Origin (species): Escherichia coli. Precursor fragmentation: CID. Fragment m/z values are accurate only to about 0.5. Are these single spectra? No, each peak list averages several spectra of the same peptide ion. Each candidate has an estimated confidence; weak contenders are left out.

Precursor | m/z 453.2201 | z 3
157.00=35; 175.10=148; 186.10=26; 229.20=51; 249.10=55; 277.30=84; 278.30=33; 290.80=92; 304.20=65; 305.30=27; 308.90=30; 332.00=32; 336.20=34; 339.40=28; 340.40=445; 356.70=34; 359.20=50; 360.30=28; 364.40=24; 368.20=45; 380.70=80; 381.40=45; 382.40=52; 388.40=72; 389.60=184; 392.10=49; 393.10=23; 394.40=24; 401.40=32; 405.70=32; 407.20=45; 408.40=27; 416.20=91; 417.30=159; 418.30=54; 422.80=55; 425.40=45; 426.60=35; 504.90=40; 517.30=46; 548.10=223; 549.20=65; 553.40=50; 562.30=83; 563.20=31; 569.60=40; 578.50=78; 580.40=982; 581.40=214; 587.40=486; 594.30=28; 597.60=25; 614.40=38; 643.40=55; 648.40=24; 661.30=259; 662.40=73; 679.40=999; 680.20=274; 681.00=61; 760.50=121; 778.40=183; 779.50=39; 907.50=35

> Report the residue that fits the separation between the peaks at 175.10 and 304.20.
Subtraction gives 129.10, which matches the residue mass of glutamate (E) (129.04).

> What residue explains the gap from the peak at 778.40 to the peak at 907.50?
For a gap of 129.10, the match is glutamate (E), with residue mass 129.04.

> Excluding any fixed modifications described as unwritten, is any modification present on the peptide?
No, none.

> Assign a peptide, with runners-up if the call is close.
ALTDFMVEFER 99%

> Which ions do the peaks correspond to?
y(1) 175.10
y(2) 304.20
y(4) 580.40
y(4)^2 290.80
y(6)^2 405.70
y(9)^2 587.40
b(5) 548.10
b(7) 778.40
b(7)^2 389.60
b(8) 907.50
y(4)-18 562.30
b(7)-18 760.50
b(7)-18^2 380.70
y(5)^2 or b(6)^2 340.40
b(6)-18 or y(5)-18 661.30
y(5) or b(6) 679.40
b(5) M+1 549.20
y(4)-18 M+1 563.20
y(4) M+1 581.40
b(7) M+1 779.50

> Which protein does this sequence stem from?
Phosphoserine aminotransferase (serC, P23721), residues 349 to 359.